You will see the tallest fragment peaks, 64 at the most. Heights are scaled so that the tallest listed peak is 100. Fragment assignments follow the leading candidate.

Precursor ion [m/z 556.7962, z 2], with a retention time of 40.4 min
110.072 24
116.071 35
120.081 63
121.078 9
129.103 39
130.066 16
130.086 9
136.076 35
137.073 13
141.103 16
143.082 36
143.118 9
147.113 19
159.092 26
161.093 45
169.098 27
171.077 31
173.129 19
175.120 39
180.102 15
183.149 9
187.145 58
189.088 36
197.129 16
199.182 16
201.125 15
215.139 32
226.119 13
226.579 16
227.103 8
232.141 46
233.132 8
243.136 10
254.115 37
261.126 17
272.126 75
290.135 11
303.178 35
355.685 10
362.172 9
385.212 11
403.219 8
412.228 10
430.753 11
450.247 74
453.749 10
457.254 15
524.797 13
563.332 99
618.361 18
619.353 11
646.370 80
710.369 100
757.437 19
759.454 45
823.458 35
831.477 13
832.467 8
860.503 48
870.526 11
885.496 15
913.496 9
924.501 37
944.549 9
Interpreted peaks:
mz,ion
175.120,y1 +R
232.141,y2 +G
303.178,y3 +A
450.247,y4 +F
563.332,y5 +L
710.369,y6 +M[Oxidation]
355.685,y6^2
823.458,y7 +L
412.228,y7^2
924.501,y8 +T
189.088,b2 +ST
290.135,b3 +T
403.219,b4 +L
646.370,y6-CH4SO
759.454,y7-CH4SO
860.503,y8-CH4SO
453.749,y8-H2O^2
171.077,b2-H2O
272.126,b3-H2O
385.212,b4-H2O
161.093,a2
524.797,precursor-CH4SO^2
187.145,int TL-CO
197.129,int TL-H2O
215.139,int TL
233.132,int LM[Oxidation]-CO
261.126,int LM[Oxidation]
120.081,imm(F)
Putative peptide: STTLM[Oxidation]LFAGR (prob. 0.99)
Mods: oxidation on M5
Backbone bonds with an ion: 8 of 9
Measured neutral mass: 1111.578 Da
Cleavage: one end was not made by the enzyme
Order taken from the database: S1-T2

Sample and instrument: This one is from Arabidopsis thaliana. Sample details: strain: Col-0; genotype: wild type; treatment: 15N metabolic labelling. The protease here was trypsin. Spectra were recorded on Orbitrap Exploris 240 using HCD fragmentation.